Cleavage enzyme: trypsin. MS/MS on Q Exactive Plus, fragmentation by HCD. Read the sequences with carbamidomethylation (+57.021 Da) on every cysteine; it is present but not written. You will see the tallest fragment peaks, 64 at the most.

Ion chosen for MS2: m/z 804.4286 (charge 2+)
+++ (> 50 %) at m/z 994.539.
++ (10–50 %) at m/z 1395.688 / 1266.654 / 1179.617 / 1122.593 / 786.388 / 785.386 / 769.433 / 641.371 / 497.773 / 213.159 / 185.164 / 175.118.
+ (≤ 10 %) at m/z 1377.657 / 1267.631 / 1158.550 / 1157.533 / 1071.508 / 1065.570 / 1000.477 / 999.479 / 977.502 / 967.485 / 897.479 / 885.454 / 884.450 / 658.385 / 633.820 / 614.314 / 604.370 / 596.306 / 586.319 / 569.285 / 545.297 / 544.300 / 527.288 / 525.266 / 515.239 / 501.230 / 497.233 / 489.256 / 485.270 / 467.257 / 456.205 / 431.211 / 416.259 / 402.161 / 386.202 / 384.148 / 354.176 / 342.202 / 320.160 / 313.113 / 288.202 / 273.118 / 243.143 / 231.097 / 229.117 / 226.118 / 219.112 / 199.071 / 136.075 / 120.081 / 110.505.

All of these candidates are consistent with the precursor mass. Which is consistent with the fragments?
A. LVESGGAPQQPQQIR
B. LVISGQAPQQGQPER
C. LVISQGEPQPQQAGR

Best fit: A

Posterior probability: 99%
Explained peaks:
y1	175.118
a2	185.164
b2	213.159
PQ internal	226.118
VE internal	229.117
SGGA internal	273.118
y2	288.202
b3	342.202
PQQ internal	354.176
y3	416.259
PQQI internal	467.257
y8-NH3^2	489.256
y8^2	497.773
b6-H2O	525.266
y4-NH3	527.288
a7	586.319
b7-H2O	596.306
b7	614.314
y12^2	633.820
y5	641.371
y6	769.433
y7	897.479
b10	967.485
y8-NH3	977.502
y8	994.539
y9	1065.570
y10	1122.593
y11	1179.617
y12	1266.654
y13	1395.688
Further peaks fit a co-eluting peptide: FATESADVPAQQGER [z=2] - b2 219.112, b3 320.160, y7 785.386, y8 884.450, y9 999.479